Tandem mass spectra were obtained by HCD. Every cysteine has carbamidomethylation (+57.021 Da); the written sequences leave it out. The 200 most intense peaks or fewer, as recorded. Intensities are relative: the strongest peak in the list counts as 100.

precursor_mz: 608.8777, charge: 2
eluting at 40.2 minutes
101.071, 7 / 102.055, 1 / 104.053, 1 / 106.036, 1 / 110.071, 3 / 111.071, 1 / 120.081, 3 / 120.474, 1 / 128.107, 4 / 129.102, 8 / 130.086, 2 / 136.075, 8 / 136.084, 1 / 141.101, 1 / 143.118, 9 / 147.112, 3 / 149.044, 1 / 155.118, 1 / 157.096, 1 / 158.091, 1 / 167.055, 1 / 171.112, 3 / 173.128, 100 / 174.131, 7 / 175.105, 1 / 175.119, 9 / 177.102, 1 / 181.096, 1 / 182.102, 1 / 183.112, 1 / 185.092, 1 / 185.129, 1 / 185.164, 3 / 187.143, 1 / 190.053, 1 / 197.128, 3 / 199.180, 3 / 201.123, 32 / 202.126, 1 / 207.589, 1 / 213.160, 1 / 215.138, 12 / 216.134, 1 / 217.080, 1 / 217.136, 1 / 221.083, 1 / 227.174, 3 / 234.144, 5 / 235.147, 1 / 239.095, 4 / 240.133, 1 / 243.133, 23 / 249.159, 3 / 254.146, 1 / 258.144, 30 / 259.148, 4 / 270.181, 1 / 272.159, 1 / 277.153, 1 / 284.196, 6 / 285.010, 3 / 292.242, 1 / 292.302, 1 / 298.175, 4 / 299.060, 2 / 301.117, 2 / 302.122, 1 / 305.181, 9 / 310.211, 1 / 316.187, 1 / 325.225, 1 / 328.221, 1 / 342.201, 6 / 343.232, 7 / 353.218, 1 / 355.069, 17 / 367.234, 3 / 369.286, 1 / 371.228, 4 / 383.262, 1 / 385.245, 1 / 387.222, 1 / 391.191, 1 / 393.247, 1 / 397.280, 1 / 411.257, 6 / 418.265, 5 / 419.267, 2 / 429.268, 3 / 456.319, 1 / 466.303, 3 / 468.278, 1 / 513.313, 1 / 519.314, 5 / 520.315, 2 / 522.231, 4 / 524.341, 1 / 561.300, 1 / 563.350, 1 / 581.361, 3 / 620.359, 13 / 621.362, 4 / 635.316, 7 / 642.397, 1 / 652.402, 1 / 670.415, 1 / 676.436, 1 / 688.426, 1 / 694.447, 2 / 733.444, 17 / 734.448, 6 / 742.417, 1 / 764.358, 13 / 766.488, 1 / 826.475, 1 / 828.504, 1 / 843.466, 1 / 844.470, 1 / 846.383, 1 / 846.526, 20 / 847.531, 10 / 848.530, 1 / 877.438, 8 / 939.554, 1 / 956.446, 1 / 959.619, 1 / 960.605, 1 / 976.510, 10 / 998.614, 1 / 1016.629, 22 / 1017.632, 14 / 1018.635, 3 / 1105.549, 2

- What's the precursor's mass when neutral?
  First m/z − 1.00728, then × 2: 1215.741 Da.

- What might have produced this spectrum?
  TVGILITTIASK
Confidence: very high

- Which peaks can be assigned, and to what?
  129.10 [y1-H2O]; 130.09 [y1-NH3]; 143.12 [internal GI-CO]; 147.11 [y1]; 157.10 [internal VG]; 171.11 [internal GI]; 173.13 [a2]; 174.13 [a2 13C]; 183.11 [b2-H2O]; 185.13 [internal IA]; 187.14 [internal IT-CO]; 197.13 [internal IT-H2O]; 199.18 [internal IL-CO]; 201.12 [b2]; 202.13 [b2 13C]; 215.14 [internal IT]; 216.13 [y2-H2O]; 227.17 [internal IL]; 234.14 [y2]; 235.15 [y2 13C]; 240.13 [b3-H2O]; 258.14 [b3]; 259.15 [b3 13C]; 270.18 [internal VGI]; 272.16 [internal IAS]; 284.20 [internal GIL]; 298.18 [internal ITT-H2O]; 305.18 [y3]; 310.21 [internal LIT-H2O]; 316.19 [internal ITT]; 328.22 [internal LIT]; 343.23 [a4]; 353.22 [b4-H2O]; 371.23 [b4]; 383.26 [internal VGIL]; 387.22 [internal TTIA]; 397.28 [internal GILI]; 418.27 [y4]; 419.27 [y4 13C]; 429.27 [internal LITT]; 466.30 [b5-H2O]; 519.31 [y5]; 520.32 [y5 13C]; 620.36 [y6]; 621.36 [y6 13C]; 733.44 [y7]; 734.45 [y7 13C]; 846.53 [y8]; 847.53 [y8 13C]; 848.53 [y8 13C2]; 959.62 [y9]; 998.61 [y10-H2O]; 1016.63 [y10]; 1017.63 [y10 13C]; 1018.64 [y10 13C2]